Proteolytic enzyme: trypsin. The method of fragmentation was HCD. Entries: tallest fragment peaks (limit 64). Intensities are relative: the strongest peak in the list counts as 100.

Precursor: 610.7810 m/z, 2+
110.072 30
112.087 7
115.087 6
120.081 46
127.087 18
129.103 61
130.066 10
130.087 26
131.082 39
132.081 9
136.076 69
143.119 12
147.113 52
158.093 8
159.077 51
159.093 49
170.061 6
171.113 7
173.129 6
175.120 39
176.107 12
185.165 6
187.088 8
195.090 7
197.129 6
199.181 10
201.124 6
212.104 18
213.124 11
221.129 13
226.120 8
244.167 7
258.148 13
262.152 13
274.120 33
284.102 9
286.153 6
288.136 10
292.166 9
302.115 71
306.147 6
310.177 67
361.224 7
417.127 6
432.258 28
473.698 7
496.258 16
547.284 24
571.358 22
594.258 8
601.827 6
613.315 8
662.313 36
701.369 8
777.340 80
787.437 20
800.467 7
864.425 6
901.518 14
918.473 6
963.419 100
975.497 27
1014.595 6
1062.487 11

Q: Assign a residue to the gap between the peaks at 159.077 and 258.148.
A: That is a gap of 99.071, so it matches valine (V) (residue mass 99.068).

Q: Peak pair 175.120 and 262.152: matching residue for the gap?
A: The spacing of 87.032 matches serine (S), whose residue mass is 87.032.

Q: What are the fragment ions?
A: 175.120 y1 | 262.152 y2 | 361.224 y3 | 432.258 y4 | 547.284 y5 | 662.313 y6 | 777.340 y7 | 963.419 y8 | 1062.487 y9 | 159.077 b2 | 258.148 b3 | 158.093 y1-17 | 473.698 y8-17^2+ | 131.082 a2 | 417.127 int(DDDA) | 112.087 imm R-17 | 159.093 imm W

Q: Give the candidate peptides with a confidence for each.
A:
- SAVWDDDAVSR (99%)